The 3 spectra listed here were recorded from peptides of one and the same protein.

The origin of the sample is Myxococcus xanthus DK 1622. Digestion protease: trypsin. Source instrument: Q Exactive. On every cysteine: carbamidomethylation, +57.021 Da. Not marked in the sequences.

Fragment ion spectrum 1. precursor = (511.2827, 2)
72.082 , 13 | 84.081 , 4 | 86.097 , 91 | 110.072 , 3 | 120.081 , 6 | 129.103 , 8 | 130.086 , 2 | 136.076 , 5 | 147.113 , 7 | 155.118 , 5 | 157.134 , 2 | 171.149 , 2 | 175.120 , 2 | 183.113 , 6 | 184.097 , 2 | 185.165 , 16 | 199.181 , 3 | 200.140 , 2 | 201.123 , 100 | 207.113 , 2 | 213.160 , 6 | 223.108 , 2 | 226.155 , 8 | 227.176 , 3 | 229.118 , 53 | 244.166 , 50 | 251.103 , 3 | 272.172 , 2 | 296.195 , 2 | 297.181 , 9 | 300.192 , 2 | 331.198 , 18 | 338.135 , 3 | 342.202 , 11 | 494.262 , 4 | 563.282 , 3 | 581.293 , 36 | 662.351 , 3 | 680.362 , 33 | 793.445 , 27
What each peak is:
- 147.113: y1 +K
- 244.166: y2 +P
- 331.198: y3 +S
- 494.262: y4 +Y
- 581.293: y5 +S
- 680.362: y6 +V
- 793.445: y7 +L
- 229.118: b2 +N[Deamidated]L
- 342.202: b3 +L
- 129.103: y1-H2O
- 130.086: y1-NH3
- 226.155: y2-H2O
- 563.282: y5-H2O
- 662.351: y6-H2O
- 201.123: a2
- 185.165: int LV-CO
- 199.181: int LL-CO
- 213.160: int LV
- 223.108: int SY-CO
- 227.176: int LL
- 251.103: int SY
- 300.192: int LVS
- 338.135: int SYS
- 72.082: imm V
- 84.081: imm K-NH3
- 86.097: imm L/I
- 136.076: imm Y
Putative peptide: N[Deamidated]LLVSYSPK [0.98]

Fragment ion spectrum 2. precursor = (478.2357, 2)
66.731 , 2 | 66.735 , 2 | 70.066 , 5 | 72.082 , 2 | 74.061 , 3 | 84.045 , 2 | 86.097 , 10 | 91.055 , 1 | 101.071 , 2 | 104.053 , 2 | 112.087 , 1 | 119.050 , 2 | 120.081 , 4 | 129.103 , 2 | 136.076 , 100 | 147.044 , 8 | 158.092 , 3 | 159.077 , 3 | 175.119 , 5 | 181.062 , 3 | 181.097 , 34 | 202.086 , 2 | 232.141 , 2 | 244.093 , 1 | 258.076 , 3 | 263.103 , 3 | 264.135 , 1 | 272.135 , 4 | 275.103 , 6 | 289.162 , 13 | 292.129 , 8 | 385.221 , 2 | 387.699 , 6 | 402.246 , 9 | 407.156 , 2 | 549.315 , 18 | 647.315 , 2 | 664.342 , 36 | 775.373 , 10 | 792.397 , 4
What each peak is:
- 175.119: y1 +R
- 232.141: y2 +G
- 289.162: y3 +G
- 402.246: y4 +I
- 549.315: y5 +F
- 664.342: y6 +N[Deamidated]
- 792.397: y7 +Q
- 292.129: b2 +YQ
- 407.156: b3 +N[Deamidated]
- 158.092: y1-NH3
- 272.135: y3-NH3
- 385.221: y4-NH3
- 647.315: y6-NH3
- 775.373: y7-NH3
- 275.103: b2-NH3
- 264.135: a2
- 244.093: int QN[Deamidated]
- 263.103: int N[Deamidated]F
- 84.045: imm Q-NH3
- 86.097: imm L/I
- 101.071: imm Q
- 112.087: imm R-NH3
- 120.081: imm F
- 136.076: imm Y
Putative peptide: YQN[Deamidated]FIGGR [0.99]

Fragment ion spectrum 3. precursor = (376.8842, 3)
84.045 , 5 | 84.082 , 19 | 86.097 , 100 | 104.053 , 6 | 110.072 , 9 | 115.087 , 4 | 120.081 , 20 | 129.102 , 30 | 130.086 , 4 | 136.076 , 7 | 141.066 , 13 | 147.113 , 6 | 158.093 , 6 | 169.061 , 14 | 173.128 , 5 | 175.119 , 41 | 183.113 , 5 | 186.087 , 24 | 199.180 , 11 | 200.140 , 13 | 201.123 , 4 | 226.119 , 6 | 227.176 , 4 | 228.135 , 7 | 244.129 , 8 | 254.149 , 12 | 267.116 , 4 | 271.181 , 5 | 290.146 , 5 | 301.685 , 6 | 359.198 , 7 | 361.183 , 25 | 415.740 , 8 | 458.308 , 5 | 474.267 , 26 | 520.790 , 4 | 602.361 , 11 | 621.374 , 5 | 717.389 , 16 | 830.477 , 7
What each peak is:
- 175.119: y1 +R
- 290.146: y2 +D
- 361.183: y3 +A
- 474.267: y4 +I
- 602.361: y5 +K
- 301.685: y5++
- 717.389: y6 +N[Deamidated]
- 359.198: y6++
- 830.477: y7 +L
- 415.740: y7++
- 186.087: b2 +AN
- 520.790: y9-NH3++
- 169.061: b2-NH3
- 158.093: a2
- 199.180: int IL-CO
- 200.140: int NI-CO
- 227.176: int IL
- 228.135: int NI
- 244.129: int N[Deamidated]K
- 84.082: imm K-NH3
- 86.097: imm L/I
Putative peptide: ANILN[Deamidated]KIADR [0.99]

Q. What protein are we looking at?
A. Aldehyde dehydrogenase family protein (MXAN_5040, Q1D2C8).

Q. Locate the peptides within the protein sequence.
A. YQNFIGGR (19-26), ANILNKIADR (81-90), NLLVSYSPK (493-501).

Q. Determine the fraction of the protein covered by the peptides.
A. Of 506 residues, they cover 27 (5%).